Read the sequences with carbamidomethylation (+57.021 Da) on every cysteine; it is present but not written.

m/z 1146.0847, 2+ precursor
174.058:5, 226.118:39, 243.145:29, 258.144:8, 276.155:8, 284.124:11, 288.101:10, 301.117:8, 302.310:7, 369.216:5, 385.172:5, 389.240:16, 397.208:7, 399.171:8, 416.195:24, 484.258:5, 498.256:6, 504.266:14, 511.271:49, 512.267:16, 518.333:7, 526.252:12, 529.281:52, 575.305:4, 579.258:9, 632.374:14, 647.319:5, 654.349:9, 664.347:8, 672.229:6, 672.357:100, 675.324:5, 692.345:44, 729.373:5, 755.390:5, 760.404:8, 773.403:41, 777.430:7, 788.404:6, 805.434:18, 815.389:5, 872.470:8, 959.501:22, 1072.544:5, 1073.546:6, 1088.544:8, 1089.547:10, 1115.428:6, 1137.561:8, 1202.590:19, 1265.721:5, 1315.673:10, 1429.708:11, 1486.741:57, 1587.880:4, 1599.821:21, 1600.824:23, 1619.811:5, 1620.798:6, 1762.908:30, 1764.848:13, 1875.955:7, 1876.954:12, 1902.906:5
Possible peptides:
1. [+42.0106]-MNKLYIGNLNESVTPADLEK - 99%
Modified residues: acetylation on the N-terminus
Molecular formula: C100H163N25O34S
Error: +1.5 ppm
Matched intensity: 83%
Bond coverage: 18 of 19
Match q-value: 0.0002
Protein's organism: Homo sapiens
Neutral mass: 2290.155 Da
Residues whose order the peaks leave open: E19-K20
Annotated peaks:
174.058:5 <b1>, 226.118:39 <?>, 243.145:29 <NK internal>, 258.144:8 <y2-H2O>, 276.155:8 <y2>, 284.124:11 <PAD internal>, 288.101:10 <b2>, 301.117:8 <?>, 302.310:7 <?>, 369.216:5 <VTPA internal>, 385.172:5 <TPAD internal>, 389.240:16 <y3>, 397.208:7 <PADL internal>, 399.171:8 <b3-NH3>, 416.195:24 <b3>, 484.258:5 <?>, 498.256:6 <?>, 504.266:14 <y4>, 511.271:49 <b4-H2O>, 512.267:16 <?>, 518.333:7 <KLYI internal>, 526.252:12 <PADLE internal>, 529.281:52 <b4>, 575.305:4 <y5>, 579.258:9 <?>, 632.374:14 <?>, 647.319:5 <?>, 654.349:9 <y6-H2O>, 664.347:8 <a5>, 672.229:6 <?>, 672.357:100 <y6>, 675.324:5 <b5-NH3>, 692.345:44 <b5>, 729.373:5 <?>, 755.390:5 <y7-H2O>, 760.404:8 <?>, 773.403:41 <y7>, 777.430:7 <a6>, 788.404:6 <b6-NH3>, 805.434:18 <b6>, 815.389:5 <?>, 872.470:8 <y8>, 959.501:22 <y9>, 1072.544:5 <b9-NH3>, 1073.546:6 <b9-NH3 M+1>, 1088.544:8 <y10>, 1089.547:10 <y10 M+1>, 1115.428:6 <?>, 1137.561:8 <precursor-NH3++>, 1202.590:19 <y11>, 1265.721:5 <?>, 1315.673:10 <y12>, 1429.708:11 <y13>, 1486.741:57 <y14>, 1587.880:4 <?>, 1599.821:21 <y15>, 1600.824:23 <y15 M+1>, 1619.811:5 <b14>, 1620.798:6 <?>, 1762.908:30 <y16>, 1764.848:13 <?>, 1875.955:7 <y17>, 1876.954:12 <y17 M+1>, 1902.906:5 <b17>

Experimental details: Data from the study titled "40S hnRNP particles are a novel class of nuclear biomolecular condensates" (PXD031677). Species: Homo sapiens. The proteins had been digested by trypsin.